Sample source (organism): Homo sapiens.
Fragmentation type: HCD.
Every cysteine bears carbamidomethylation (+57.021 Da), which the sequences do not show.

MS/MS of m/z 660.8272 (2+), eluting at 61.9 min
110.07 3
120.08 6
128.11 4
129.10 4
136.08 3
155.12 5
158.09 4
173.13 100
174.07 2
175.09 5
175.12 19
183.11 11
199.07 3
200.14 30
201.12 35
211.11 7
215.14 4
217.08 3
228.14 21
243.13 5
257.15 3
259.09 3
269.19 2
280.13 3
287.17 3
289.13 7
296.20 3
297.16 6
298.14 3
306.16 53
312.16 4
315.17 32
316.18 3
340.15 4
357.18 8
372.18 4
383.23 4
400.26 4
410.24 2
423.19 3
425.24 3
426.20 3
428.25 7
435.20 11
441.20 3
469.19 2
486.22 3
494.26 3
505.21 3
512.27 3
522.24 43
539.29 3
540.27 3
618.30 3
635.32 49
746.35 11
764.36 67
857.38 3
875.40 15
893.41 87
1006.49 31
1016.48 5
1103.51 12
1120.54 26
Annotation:
173.13,a2+
893.41,y7+
764.36,y6+
306.16,y2+
635.32,y5+
522.24,y4+
201.12,b2+
315.17,b3+
1006.49,y8+
200.14,internal LN-CO
1120.54,y9+
228.14,internal LN
175.12,y1+
875.40,y7-H2O+
1103.51,y9-NH3+
746.35,y6-H2O+
183.11,b2-H2O+
435.20,y3+
357.18,internal NLE
289.13,y2-NH3+
428.25,b4+
297.16,b3-H2O+
243.13,internal LE
400.26,a4+
158.09,y1-NH3+
372.18,internal LEE
215.14,internal LE-CO
505.21,y4-NH3+
298.14,b3-NH3+
287.17,a3+
486.22,internal NLEE
259.09,internal EE
540.27,b5-NH3+
217.08,internal SE
539.29,b5-H2O+
199.07,internal SE-H2O
618.30,y5-NH3+
410.24,b4-H2O+
Match: SLNLEELSEMR
Estimated confidence: very high
Mods: none
Formula: C54H93N15O21S
Share of listed intensity explained: 89%
From protein: Protein OS-9 (OS9, Q13438)
Residues: 30-40
Measured neutral mass: 1319.640 Da
Order not fixed by the main ion series: S1-L2